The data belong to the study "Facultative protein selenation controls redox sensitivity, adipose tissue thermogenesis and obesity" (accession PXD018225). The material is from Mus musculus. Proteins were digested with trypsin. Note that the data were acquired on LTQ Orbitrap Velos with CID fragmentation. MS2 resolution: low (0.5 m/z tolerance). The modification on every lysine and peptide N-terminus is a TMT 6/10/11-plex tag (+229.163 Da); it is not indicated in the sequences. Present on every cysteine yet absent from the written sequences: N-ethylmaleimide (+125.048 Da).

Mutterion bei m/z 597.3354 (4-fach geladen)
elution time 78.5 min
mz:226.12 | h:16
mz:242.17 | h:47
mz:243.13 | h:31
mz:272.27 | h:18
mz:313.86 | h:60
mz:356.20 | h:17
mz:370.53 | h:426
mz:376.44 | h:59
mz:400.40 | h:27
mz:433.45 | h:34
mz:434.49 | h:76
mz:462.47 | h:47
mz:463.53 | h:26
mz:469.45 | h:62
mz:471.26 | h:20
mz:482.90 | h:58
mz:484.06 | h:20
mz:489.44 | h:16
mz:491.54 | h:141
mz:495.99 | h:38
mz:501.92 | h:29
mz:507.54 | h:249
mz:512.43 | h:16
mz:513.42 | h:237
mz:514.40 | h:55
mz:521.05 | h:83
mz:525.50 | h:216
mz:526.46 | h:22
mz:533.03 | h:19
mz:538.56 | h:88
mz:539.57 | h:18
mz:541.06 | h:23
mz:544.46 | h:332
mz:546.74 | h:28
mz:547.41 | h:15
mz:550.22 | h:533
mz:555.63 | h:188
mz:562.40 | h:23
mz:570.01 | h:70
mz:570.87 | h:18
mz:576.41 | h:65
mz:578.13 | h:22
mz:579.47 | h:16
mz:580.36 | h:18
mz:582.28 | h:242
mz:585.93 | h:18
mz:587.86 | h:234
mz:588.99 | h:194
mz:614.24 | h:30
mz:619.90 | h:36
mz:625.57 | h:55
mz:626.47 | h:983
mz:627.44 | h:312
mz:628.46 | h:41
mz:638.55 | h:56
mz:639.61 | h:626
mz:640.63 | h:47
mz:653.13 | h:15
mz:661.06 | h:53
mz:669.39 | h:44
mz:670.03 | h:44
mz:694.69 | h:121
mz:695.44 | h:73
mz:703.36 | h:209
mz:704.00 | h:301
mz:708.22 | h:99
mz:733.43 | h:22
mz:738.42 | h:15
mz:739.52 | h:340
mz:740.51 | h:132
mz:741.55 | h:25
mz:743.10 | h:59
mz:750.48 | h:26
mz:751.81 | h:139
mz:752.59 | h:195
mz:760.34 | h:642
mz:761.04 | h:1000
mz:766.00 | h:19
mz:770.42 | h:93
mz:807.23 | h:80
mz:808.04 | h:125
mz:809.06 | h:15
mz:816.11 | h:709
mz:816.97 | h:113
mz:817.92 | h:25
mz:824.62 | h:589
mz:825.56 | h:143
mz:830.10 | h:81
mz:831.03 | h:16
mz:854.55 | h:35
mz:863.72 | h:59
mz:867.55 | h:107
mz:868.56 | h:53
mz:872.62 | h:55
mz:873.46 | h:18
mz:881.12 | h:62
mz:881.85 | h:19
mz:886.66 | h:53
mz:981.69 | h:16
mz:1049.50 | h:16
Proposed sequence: AVLLLQNQCPSITEHIPR
Match probability: 0.99
Chemical formula: C103[13C]4H177N28[15N]O30S | Calculated mass: 2385.3041 Da | Precursor mass error: +3.5 ppm | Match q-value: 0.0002 | Source protein: Lanosterol synthase (Lss, Q8BLN5) | Species: Mus musculus | Order taken from the database: A1-V2, P10-R18
Peak identities:
525.50 → y(9)^2
639.61 → y(10)^2
703.36 → y(11)^2
760.34 → y(12)^2
507.54 → y(12)^3
824.62 → y(13)^2
550.22 → y(13)^3
881.12 → y(14)^2
587.86 → y(14)^3
400.40 → b(2)
513.42 → b(3)
626.47 → b(4)
739.52 → b(5)
370.53 → b(5)^2
867.55 → b(6)
491.54 → b(7)^2
555.63 → b(8)^2
752.59 → y(6) or b(11)-18^2
514.40 → b(3)+i
627.44 → b(4)+i
740.51 → b(5)+i